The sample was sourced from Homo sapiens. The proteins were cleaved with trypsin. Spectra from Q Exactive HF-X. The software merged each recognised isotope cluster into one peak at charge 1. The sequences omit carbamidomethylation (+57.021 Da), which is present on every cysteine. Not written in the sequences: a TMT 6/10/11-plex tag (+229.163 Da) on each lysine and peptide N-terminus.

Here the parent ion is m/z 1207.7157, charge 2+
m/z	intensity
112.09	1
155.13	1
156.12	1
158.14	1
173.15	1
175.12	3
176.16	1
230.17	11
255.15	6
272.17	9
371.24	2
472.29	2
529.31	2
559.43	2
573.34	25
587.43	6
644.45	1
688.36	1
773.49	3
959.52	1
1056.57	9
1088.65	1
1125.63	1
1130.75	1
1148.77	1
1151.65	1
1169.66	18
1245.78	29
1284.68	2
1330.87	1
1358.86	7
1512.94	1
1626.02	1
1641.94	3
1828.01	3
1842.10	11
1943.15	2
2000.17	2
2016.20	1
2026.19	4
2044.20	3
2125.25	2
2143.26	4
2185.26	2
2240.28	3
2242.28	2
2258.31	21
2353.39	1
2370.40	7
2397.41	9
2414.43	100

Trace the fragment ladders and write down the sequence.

Neutral precursor mass: 2413.417 Da, from m/z 1207.7157 at charge 2+.

Reading the y ions from the C-terminus, with water plus a proton (19.018) as the start:
y1 175.12: +156.10 = R
y2 272.17: +97.05 = P
y3 371.24: +99.07 = V
y4 472.29: +101.05 = T
y5 573.34: +101.05 = T
y6 688.36: +115.02 = D
y? 959.52: +271.16 = a gap of unknown composition
y? 1056.57: +97.05 = P
y? 1169.66: +113.09 = L/I
y? 1284.68: +115.02 = D
y? 1641.94: +357.26 = K(+229.16)
y? 1828.01: +186.07 = perhaps W, or A + D, or E + G (order unknown)
MH+ minus the last y ion: 586.41 = K(+229.16) with the terminal +229.16

Here is the b series, read from the N-terminus and starting from a proton (1.007):
b1 587.43: +586.42 = K(+229.16) with the terminal +229.16
b2 644.45: +57.02 = G
b3 773.49: +129.04 = E
b4 1130.75: +357.26 = K(+229.16)
b5 1245.78: +115.03 = D
b6 1358.86: +113.08 = L/I
b8 1512.94: +154.08 = perhaps G + P (order unknown)
b9 1626.02: +113.08 = L/I
b11 1842.10: +216.08 = perhaps D + T, or E + S (order unknown)
b12 1943.15: +101.05 = T
b13 2044.20: +101.05 = T
b14 2143.26: +99.06 = V
End of the b ladder to MH+ - H2O: 253.15 = perhaps P + R (order unknown)

Given the precursor mass, the b ion at 1512.94 and the y ion at 959.52 break bonds that are 57.03 apart: G
Given the precursor mass, the b ion at 1626.02 and the y ion at 688.36 break bonds that are 101.05 apart: T

KGEKDIPGLTDTTVPR, calculated mass 2413.415 Da, is the peptide that was matched. The ladders do not distinguish L from I.

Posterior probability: 0.99
Peak assignments:
112.09  Imm-R-NH3
175.12  y1
230.17  cleaved tag
255.15  y2-NH3
272.17  y2
371.24  y3
472.29  y4
559.43  a1
573.34  y5
587.43  b1
644.45  b2
688.36  y6
773.49  b3
959.52  y9
1056.57  y10
1130.75  b4
1151.65  y11-H2O
1169.66  y11
1245.78  b5
1284.68  y12
1330.87  a6
1358.86  b6
1512.94  b8
1626.02  b9
1641.94  y13
1828.01  y15
1842.10  b11
1943.15  b12
2016.20  a13
2026.19  b13-H2O
2044.20  b13
2125.25  b14-H2O
2143.26  b14
2414.43  prec